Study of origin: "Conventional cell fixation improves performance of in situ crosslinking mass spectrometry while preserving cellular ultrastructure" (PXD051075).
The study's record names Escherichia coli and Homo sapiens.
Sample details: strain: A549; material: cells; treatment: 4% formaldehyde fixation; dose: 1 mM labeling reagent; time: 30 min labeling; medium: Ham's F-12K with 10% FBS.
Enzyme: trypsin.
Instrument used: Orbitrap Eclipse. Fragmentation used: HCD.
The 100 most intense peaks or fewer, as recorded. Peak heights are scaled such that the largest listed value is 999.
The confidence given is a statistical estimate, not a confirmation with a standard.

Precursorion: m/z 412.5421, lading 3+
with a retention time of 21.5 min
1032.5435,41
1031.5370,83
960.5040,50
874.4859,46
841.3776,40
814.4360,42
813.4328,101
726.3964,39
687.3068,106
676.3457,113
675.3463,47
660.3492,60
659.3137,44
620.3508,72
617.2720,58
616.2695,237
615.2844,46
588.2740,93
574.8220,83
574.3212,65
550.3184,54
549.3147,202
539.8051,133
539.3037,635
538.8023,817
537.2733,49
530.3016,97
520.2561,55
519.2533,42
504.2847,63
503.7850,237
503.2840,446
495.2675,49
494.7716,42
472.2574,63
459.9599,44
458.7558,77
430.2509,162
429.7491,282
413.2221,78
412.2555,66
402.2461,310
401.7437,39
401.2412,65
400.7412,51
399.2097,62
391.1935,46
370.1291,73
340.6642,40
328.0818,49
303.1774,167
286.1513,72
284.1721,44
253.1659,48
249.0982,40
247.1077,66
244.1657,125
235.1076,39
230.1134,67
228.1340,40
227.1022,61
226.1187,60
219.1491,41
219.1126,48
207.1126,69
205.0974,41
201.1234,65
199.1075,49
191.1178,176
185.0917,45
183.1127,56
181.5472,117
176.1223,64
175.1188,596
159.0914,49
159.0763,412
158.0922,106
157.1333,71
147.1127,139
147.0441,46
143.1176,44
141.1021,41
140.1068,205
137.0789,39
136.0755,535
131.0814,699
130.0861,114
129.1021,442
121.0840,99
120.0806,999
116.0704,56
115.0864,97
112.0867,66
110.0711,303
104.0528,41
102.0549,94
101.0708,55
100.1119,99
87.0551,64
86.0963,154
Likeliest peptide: NRESEAFVQR
Confidence: firm
Mods: none
Calculated mass: 1234.6054 Da
Precursor error: -0.8 ppm
Share of listed intensity explained: 27%
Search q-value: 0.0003
From protein: Mitochondrial import inner membrane translocase subunit Tim29 (TIMM29, Q9BSF4)
Residues: 103-112
Protein's organism: Homo sapiens
Observed mass: 1234.604 Da
Order not fixed by the main ion series: N1-E5
Fragment ions:
- 87.0551: a1
- 101.0708: Q immonium
- 102.0549: E immonium
- 112.0867: R-NH3 immonium
- 120.0806: F immonium
- 121.0840: F immonium+i
- 158.0922: y1-NH3
- 175.1188: y1
- 176.1223: y1+i
- 286.1513: y2-NH3
- 303.1774: y2
- 402.2461: y3
- 549.3147: y4
- 550.3184: y4+i
- 588.2740: a5
- 616.2695: b5
- 617.2720: b5+i
- 620.3508: y5
- 659.3137: a6
- 687.3068: b6